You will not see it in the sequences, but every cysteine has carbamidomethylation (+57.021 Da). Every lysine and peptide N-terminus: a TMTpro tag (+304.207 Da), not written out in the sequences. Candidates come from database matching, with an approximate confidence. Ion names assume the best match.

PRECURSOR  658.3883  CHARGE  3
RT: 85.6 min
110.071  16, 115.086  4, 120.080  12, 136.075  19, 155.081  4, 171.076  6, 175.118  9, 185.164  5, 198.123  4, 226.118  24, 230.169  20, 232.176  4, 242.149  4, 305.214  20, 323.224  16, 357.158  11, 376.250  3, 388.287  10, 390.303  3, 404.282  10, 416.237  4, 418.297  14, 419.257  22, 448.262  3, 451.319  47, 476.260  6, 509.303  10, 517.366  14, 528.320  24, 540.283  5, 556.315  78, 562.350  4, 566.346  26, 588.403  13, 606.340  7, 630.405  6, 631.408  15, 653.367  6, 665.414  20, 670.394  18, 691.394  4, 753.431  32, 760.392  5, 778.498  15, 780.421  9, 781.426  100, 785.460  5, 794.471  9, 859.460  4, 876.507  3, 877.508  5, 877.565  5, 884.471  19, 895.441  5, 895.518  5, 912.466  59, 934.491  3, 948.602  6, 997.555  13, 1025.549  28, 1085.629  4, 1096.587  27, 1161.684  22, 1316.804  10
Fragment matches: 451.319 -> y1 +K; 566.346 -> y2 +D; 665.414 -> y3 +V; 778.498 -> y4 +L; 877.565 -> y5 +V; 948.602 -> y6 +A; 419.257 -> b1 +N; 556.315 -> b2 +H; 653.367 -> b3 +P; 781.426 -> b4 +Q; 912.466 -> b5 +M; 1025.549 -> b6 +I; 1096.587 -> b7 +A; 895.441 -> b5-NH3; 540.283 -> b7-NH3++; 528.320 -> a2; 753.431 -> a4; 884.471 -> a5; 997.555 -> a6; 198.123 -> int PQ-CO; 226.118 -> int PQ; 357.158 -> int PQM; 110.071 -> immonium H; 305.214 -> whole tag
Peptide: NHPQMIAVLVDK - very strong, 99%
PTMs: only the fixed ones
Molecular formula: C76[13C]14H151N19[15N]4O23S
Monoisotopic mass: 1972.1425 Da
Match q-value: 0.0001
Protein: Nuclear cap-binding protein subunit 1 (Ncbp1, Q3UYV9)
Position in protein: 596-607
Neutral mass: 1972.143 Da

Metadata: Taxonomy: Mus musculus. Recorded for this sample: material: chondrocytes; extract: total protein (unenriched); fraction: 11. Proteolysis: trypsin. The instrument used was Orbitrap Fusion Lumos.